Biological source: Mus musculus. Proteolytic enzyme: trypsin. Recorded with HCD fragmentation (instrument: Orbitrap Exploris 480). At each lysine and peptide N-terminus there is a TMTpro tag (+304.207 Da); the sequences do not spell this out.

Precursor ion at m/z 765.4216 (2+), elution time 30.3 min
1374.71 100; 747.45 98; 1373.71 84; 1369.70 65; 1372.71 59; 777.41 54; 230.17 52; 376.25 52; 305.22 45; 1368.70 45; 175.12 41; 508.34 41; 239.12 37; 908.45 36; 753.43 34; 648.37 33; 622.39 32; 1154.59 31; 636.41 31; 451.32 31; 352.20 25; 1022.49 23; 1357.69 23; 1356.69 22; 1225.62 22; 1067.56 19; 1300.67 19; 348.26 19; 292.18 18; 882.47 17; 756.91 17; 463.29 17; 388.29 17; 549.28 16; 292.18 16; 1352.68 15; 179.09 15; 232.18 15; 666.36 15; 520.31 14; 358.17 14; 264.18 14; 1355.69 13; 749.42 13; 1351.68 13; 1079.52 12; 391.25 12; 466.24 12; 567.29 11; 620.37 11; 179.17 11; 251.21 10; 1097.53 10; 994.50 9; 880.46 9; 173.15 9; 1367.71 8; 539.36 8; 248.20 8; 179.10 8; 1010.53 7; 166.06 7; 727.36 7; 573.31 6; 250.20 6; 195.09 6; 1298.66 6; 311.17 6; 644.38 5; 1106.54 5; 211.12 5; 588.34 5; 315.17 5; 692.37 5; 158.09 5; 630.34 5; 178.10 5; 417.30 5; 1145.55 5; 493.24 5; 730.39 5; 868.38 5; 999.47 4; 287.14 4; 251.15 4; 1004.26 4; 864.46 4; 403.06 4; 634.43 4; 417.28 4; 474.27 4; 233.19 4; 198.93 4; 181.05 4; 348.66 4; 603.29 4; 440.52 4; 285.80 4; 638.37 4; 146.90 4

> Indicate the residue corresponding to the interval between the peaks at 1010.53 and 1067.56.
The peaks are 57.03 apart, matching glycine (G) with residue mass 57.02.

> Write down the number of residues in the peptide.
Its length is 9 residues.

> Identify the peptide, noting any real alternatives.
ASGQEMNGK, 0.99

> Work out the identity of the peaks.
tag ion 305.22, a1 348.26, b1 376.25, y1 451.32, b2 463.29, y2 508.34, b3 520.31, a4 620.37, y3 622.39, b4 648.37, a5 749.42, y4 753.43, p-NH3++ 756.91, b5 777.41, y5-H2O 864.46, a6 880.46, y5 882.47, b6 908.45, a7 994.50, y6 1010.53, b7 1022.49, y7 1067.56, b8 1079.52, y8 1154.59

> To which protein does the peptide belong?
Tubulin polymerization-promoting protein family member 3 (Tppp3, Q9CRB6), residues 25 to 33.